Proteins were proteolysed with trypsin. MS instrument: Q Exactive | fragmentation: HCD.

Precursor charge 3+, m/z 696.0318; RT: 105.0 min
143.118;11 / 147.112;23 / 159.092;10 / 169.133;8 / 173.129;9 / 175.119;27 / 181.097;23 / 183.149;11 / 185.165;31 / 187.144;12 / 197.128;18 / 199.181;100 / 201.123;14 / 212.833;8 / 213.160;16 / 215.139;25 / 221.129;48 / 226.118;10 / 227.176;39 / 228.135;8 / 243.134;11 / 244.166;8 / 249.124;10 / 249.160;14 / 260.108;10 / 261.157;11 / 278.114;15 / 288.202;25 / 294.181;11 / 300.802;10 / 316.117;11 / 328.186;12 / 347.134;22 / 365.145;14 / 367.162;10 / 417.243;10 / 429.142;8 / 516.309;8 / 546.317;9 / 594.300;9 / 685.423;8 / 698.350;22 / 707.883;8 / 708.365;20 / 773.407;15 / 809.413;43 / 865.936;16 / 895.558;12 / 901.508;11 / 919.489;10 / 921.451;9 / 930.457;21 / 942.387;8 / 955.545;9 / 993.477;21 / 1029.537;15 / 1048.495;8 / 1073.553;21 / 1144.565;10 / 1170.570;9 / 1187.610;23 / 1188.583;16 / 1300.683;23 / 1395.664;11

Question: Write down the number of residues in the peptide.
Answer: Length: 18 residues.

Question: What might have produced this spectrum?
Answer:
  LLEGEMLLNGDKQEVEIR - confident

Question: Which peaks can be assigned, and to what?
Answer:
175.119  y1
199.181  a2
227.176  b2
288.202  y2
417.243  y3
516.309  y4
594.300  y10++
773.407  y6
865.936  y15++
901.508  y7
921.451  y16-H2O++
930.457  y16++
1073.553  y9
1170.570  y10-NH3
1187.610  y10
1300.683  y11

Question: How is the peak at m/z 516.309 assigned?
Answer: m/z 516.309 is y4: the last 4 residues (VEIR), charge 1+.

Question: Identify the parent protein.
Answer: Queuosine 5'-phosphate N-glycosylase/hydrolase (Qng1, A6KAK3), residues 262 to 279.